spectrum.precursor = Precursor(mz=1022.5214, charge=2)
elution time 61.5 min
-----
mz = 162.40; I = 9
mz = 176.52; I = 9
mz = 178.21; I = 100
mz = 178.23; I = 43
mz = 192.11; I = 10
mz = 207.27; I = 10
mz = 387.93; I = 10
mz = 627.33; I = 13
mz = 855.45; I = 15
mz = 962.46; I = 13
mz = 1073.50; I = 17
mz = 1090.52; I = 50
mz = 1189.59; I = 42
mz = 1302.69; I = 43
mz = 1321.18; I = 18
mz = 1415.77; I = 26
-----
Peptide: VLDDGELLVQQTK[GG]NSDR
Chance of being right: 90%
Close rivals: none found
Chemical formula: C84H142N26O33
Monoisotopic mass: 2043.0233 Da
Error: +2.4 ppm
Cleavages seen: 4 of 16
Protein match: Vesicle-fusing ATPase (NSF, P46459)
Location: 517-533
Species: Homo sapiens
Neutral mass: 2043.028 Da
Marked peaks: 855.45 (b8), 962.46 (y7), 1073.50 (y8-NH3), 1090.52 (y8), 1189.59 (y9), 1415.77 (y11)

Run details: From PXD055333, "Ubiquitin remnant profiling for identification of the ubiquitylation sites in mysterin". The sample under study is from Homo sapiens. Conditions of this sample: strain: HEK293T; material: cells; genotype: mysterin RZ finger mutant (H4509A) overexpression; extract: K-ε-GG ubiquitin remnant peptide enrichment. Protease used: trypsin. Fragmentation by HCD; spectra measured on Orbitrap Fusion Lumos.